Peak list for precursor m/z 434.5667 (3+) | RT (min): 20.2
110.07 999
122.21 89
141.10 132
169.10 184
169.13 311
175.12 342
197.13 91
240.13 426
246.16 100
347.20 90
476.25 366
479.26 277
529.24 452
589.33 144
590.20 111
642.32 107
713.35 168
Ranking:
  REGADIAIETAR - 0.99
Elemental formula: C53H92N18O20
Cleavages seen: 7 of 11
Residues whose order the peaks leave open: R1-D5
Peak identities:
110.07 999 unknown
122.21 89 unknown
141.10 132 unknown
169.10 184 unknown
169.13 311 unknown
175.12 342 y_1
197.13 91 unknown
240.13 426 unknown
246.16 100 y_2
347.20 90 y_3
476.25 366 y_4
479.26 277 unknown
529.24 452 b_5
589.33 144 y_5
590.20 111 unknown
642.32 107 b_6
713.35 168 b_7

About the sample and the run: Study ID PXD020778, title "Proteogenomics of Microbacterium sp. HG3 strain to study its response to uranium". Derived from Microbacterium sp. Conditions of this sample: strain: HG3. Enzymatic digestion was performed using trypsin. Recorded on Q Exactive HF.